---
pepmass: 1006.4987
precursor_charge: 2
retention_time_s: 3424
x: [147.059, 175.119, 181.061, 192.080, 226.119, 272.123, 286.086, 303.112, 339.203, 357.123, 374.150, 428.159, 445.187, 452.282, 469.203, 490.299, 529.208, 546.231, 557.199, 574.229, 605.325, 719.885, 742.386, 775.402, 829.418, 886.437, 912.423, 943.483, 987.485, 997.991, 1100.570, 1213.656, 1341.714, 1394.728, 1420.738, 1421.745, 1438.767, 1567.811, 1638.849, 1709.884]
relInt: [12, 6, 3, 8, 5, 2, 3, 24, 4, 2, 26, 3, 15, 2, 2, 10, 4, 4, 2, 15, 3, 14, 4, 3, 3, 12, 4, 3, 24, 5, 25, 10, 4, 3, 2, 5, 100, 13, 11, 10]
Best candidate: C[+71.0371]QAAEPQIITGSHDTTIR
Reliability: favoured
Fragment ions:
147.059  a1
175.119  y1
226.119  internal-PQ
272.123  internal-AAE
286.086  b2-17
303.112  b2
339.203  internal-PQI
357.123  b3-17
374.150  b3
428.159  b4-17
445.187  b4
490.299  y4
546.231  a5
557.199  b5-17
574.229  b5
605.325  y5
719.885  y13(2+)
742.386  y6
775.402  y14-18(2+)
829.418  y7
886.437  y8
912.423  b8
987.485  y9
997.991  precursor-17(2+)
1100.570  y10
1213.656  y11
1341.714  y12
1421.745  y13-17
1438.767  y13
1567.811  y14
1638.849  y15
1709.884  y16

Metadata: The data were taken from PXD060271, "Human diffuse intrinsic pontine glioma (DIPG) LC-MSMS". organism=Homo sapiens. Conditions of this sample: material: cells; extract: anti-Flag immunoprecipitation. The protease used was trypsin. Which instrument and fragmentation? Q Exactive HF and HCD.